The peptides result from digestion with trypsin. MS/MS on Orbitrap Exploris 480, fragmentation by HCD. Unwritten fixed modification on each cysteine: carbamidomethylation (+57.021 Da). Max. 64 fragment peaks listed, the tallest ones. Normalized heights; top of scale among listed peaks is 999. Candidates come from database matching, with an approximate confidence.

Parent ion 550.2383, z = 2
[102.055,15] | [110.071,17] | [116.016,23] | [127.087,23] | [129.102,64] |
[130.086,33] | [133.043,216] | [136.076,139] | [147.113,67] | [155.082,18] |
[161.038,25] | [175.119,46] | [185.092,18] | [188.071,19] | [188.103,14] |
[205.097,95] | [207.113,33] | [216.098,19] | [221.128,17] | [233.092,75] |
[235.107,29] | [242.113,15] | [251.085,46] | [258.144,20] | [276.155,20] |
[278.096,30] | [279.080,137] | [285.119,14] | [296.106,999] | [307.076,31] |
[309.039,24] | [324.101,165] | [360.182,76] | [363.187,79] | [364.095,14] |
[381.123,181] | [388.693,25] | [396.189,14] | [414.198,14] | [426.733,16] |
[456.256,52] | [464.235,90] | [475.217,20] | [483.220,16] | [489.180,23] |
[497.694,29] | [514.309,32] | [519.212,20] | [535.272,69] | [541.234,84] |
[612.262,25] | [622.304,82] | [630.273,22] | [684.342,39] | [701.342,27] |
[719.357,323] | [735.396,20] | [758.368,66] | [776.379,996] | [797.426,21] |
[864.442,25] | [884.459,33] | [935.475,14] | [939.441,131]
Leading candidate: CYGPSATSEK
Match confidence: very high
Alternative assignments: -
Elemental formula: C45H70N12O18S | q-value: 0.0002 | Precursor neutral mass: 1098.462 Da | Order taken from the database: none
Marked peaks:
mz,ion
102.055,immonium E
127.087,internal GP-CO
129.102,y_1-H2O
130.086,y_1-NH3
133.043,a_1
136.076,immonium Y
147.113,y_1
155.082,internal GP
185.092,internal PS
242.113,internal GPS
258.144,y_2-H2O
276.155,y_2
296.106,a_2
324.101,b_2
360.182,y_7++
363.187,y_3
381.123,b_3
388.693,y_8++
464.235,y_4
535.272,y_5
541.234,precursor-H2O++
622.304,y_6
701.342,y_7-H2O
719.357,y_7
758.368,y_8-H2O
776.379,y_8
939.441,y_9